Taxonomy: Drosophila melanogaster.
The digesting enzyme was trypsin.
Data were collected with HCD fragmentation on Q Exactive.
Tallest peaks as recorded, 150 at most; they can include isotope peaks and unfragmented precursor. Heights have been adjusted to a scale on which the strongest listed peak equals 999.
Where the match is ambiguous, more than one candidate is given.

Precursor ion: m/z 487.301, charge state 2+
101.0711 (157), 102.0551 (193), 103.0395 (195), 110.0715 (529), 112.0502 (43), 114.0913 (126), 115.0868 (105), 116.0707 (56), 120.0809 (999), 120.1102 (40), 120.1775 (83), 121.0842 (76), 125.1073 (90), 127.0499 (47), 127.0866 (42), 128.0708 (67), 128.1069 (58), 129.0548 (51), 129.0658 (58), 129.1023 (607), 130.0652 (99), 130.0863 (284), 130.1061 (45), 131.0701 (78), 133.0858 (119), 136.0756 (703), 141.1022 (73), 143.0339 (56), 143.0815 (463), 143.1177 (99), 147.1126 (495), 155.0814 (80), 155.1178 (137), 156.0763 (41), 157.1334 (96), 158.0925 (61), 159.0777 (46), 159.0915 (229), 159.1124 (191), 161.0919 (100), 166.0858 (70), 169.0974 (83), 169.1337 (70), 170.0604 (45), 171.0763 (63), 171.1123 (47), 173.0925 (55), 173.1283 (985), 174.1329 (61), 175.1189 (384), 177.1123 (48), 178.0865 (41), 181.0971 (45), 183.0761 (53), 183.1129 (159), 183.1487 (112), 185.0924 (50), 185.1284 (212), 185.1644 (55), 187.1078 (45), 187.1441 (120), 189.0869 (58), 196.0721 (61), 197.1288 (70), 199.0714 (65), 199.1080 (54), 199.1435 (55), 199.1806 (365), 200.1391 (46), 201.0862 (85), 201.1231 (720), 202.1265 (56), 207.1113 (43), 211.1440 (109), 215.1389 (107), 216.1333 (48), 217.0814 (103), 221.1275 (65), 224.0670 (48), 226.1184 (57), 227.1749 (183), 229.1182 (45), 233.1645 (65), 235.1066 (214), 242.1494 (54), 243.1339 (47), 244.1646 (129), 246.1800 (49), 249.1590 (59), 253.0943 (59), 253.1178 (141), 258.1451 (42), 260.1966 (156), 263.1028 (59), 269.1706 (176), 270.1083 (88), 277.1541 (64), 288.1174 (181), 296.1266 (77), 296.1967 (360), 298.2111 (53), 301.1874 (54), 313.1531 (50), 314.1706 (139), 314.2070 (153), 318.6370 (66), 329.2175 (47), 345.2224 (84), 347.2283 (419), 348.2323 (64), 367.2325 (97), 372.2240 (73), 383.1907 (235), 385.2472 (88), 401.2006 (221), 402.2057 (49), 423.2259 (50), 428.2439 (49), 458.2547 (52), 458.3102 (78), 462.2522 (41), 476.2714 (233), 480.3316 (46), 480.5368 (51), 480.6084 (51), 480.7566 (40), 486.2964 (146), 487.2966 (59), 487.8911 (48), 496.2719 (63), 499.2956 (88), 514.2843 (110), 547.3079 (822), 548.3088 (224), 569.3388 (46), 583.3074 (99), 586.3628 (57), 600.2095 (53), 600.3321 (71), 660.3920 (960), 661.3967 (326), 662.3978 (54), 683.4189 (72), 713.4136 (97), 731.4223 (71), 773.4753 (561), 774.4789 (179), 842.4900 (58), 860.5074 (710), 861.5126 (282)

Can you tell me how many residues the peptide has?
Peptide length = 9 residues.

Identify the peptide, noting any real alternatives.
  LSILAESIK - 99%

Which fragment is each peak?
102.0551 immonium E, 129.1023 y1-H2O, 130.0863 y1-NH3, 130.1061 y1-H2O iso1, 147.1126 y1, 173.1283 a2, 174.1329 a2 iso1, 183.1129 b2-H2O, 201.1231 b2, 202.1265 b2 iso1, 260.1966 y2, 270.1083 int. AES-H2O, 288.1174 int. AES, 296.1967 b3-H2O, 298.2111 int. ILA, 314.1706 int. LAE, 314.2070 b3, 329.2175 y3-H2O, 347.2283 y3, 348.2323 y3 iso1, 385.2472 int. SILA, 401.2006 int. LAES, 402.2057 int. LAES iso1, 476.2714 y4, 487.2966 precursor^2, 547.3079 y5, 548.3088 y5 iso1, 660.3920 y6, 661.3967 y6 iso1, 662.3978 y6 iso2, 773.4753 y7, 774.4789 y7 iso1, 842.4900 y8-H2O, 860.5074 y8, 861.5126 y8 iso1

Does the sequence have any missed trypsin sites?
No missed cleavages.

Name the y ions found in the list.
y1, y2, y3, y4, y5, y6, y7 and y8.